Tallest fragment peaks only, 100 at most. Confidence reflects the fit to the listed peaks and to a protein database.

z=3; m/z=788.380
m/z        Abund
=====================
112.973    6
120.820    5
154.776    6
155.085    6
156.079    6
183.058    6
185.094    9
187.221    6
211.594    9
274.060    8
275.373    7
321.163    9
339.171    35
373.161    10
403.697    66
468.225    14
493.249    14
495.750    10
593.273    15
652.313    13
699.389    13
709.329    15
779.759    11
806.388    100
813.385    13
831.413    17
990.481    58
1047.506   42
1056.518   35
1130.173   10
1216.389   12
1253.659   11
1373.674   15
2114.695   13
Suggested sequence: PGPSPGPGPSPGAM[Oxidation]LGPSPGPSPGSAH
How sure: 0.90
Modifications: oxidation on M14 | From protein: SWI/SNF-related matrix-associated actin-dependent regulator of chromatin subfamily A member 4 (SMARCA4, P51532) | Protein positions: 14-40 | Taxon: Homo sapiens | Precursor neutral mass: 2362.118 Da | Order not fixed by the main ion series: P1-G2, P3-S4, P5-G6, P7-S10, P11-A13, M14-G16, P17-S18, P21-S22, P23-A26
Interpreted peaks:
155.085: b2
156.079: y1
185.094: int PS
321.163: b4-H2O
339.171: b4
373.161: int PGAM[Oxidation]
403.697: y9++
468.225: y5
493.249: b6
495.750: y11++
652.313: y7
709.329: y8
806.388: y9
813.385: b10-H2O
831.413: b10
990.481: y11
1047.506: y24-H2O++
1056.518: b13
1373.674: b16

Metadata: Biological source: Homo sapiens. Precursor fragmentation: HCD.